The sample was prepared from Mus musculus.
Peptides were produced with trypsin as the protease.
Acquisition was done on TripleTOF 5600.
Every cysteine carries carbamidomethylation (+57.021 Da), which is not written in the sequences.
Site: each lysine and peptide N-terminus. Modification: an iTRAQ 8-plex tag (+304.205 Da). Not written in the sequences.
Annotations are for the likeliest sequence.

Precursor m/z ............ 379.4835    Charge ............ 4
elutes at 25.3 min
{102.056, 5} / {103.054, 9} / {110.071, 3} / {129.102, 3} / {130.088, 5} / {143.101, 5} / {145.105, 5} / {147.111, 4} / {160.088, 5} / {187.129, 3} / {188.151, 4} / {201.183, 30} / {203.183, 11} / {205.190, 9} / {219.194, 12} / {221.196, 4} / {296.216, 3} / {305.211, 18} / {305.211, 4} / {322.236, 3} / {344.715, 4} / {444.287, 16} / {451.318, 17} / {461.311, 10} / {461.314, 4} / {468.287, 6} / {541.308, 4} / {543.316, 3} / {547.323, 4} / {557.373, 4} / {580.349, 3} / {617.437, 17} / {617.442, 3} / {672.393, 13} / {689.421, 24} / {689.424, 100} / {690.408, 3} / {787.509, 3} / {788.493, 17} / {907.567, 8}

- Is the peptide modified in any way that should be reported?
  Negative.

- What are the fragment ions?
  451.32 (y1), 461.31 (b1), 689.42 (b3), 788.49 (b4), 468.29 (b5^2), 557.37 (b2-NH3), 672.39 (b3-NH3), 102.06 (imm. E), 305.21 (intact tag)

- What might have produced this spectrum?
  RLDVFEK
ID confidence: 0.98
Alternative assignments: none